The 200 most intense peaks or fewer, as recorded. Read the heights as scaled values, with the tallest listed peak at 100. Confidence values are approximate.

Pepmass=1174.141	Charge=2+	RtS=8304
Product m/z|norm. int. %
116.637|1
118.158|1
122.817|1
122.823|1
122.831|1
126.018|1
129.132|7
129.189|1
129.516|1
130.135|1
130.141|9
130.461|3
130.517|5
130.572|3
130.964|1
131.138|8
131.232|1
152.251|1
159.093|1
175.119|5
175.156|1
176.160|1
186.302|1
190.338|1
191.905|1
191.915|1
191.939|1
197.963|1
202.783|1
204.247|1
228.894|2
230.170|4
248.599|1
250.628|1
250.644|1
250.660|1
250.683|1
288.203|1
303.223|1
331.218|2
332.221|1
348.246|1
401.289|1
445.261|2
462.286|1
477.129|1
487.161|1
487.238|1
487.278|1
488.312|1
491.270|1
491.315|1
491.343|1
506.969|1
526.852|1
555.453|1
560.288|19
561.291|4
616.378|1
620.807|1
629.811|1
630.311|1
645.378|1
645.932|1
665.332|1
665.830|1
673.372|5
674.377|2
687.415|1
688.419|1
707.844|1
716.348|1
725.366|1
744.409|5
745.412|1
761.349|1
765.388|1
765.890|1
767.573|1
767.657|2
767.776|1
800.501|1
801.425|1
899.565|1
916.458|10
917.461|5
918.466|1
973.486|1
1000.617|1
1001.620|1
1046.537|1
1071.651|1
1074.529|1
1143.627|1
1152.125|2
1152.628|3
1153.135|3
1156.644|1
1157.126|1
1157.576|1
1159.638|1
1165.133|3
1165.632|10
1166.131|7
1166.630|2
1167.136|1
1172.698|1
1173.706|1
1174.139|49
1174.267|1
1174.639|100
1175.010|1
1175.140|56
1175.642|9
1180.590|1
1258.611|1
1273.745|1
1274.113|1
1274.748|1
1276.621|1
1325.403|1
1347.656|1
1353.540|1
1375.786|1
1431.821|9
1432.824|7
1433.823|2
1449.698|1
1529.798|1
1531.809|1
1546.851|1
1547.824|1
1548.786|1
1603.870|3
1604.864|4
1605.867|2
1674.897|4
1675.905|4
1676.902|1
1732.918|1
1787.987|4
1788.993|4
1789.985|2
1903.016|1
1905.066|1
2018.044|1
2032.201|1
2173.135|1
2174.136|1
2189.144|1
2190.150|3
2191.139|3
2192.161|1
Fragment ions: y1 175.119; y2 288.203; y3 401.289; y5 616.378; y6 687.415; y7 800.501; y8 899.565; y9 1000.617; y10 1071.651; y12 1273.745; y14 1431.821; y15 1546.851; y16 1603.870; y17 1674.897; y18 1787.987; y19 1903.016; b1 331.218; b2 445.261; b3 560.288; b4 673.372; b5 744.409; b6 801.425; b7 916.458; b8 973.486; b9 1074.529; b11 1276.621; b12 1347.656; b20 2173.135; b10-H2O 1157.576; b11-H2O 1258.611; a1 303.223; a4 645.378; a9 1046.537; precursor-H2O^2+ 1165.133; precursor-NH3^2+ 1165.632; precursor^2+ 1174.139; intact tag 230.170; tag reporter 129.132; tag reporter 130.135; tag reporter 130.141; tag reporter 131.138; b1 13C 332.221; b3 13C 561.291; b4 13C 674.377; y6 13C 688.419; b5 13C 745.412; b7 13C 917.461; b7 13C2 918.466; y9 13C 1001.620; precursor-NH3^2+ 13C 1166.131; precursor-NH3^2+ 13C2 1166.630; precursor-NH3^2+ 13C3 1167.136; precursor^2+ 13C 1174.639; precursor^2+ 13C2 1175.140; precursor^2+ 13C3 1175.642; y12 13C 1274.748; y14 13C 1432.824; y14 13C2 1433.823; y16 13C 1604.864; y16 13C2 1605.867; y17 13C 1675.905; y17 13C2 1676.902; y18 13C 1788.993; y18 13C2 1789.985; b20 13C 2174.136
Peptide call: [TMT6plex]-TNDIAGDGTTTATVLAQSIIR
Conf.: near certain
Source protein: Chaperonin GroEL (groL, A0AAP8J127) | Organism: Lacticaseibacillus rhamnosus | Precursor neutral mass: 2346.267 Da | Order not fixed by the main ion series: Q17-S18

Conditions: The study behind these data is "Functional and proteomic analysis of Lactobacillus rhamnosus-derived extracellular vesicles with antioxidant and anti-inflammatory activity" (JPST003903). The sample was taken from Lacticaseibacillus rhamnosus. The sample: strain: BS-Pro-8 (KCTC 15876BP); material: bacterial vesicles (extracellular vesicles and cell-derived vesicles, pooled); method: TMT 6-plex, nano-LC C18, Orbitrap Exploris 480; tmt channels: extracellular vesicles and cell-derived vesicles. Digestion: trypsin. Precursors were fragmented using HCD.